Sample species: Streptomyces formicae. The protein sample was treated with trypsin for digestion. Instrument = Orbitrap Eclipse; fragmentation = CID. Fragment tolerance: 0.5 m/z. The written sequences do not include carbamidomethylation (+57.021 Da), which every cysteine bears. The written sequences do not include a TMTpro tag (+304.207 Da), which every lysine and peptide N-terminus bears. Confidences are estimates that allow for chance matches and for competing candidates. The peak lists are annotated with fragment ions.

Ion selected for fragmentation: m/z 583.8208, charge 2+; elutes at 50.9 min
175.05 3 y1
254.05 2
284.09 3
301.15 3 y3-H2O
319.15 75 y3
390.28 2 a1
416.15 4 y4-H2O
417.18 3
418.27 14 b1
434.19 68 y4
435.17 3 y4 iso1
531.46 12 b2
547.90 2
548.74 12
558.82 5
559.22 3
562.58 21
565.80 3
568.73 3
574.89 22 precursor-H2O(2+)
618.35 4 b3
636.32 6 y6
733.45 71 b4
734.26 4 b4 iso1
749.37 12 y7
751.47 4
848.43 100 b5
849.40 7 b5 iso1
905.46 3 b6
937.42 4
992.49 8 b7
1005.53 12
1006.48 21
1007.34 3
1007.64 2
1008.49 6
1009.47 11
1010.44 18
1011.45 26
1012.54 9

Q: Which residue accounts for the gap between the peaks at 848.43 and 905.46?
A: Subtraction gives 57.03, which matches the residue mass of glycine (G) (57.02).

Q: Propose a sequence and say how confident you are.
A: LISDDGSR [secure]

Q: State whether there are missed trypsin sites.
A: No missed cleavages.

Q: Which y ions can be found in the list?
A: y1, y3, y4, y6 and y7.

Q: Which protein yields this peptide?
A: Putative large multi-functional protein (KY5_0679, A0A291Q2I4), residues 103 to 110.

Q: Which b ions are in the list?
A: b1, b2, b3, b4, b5, b6 and b7.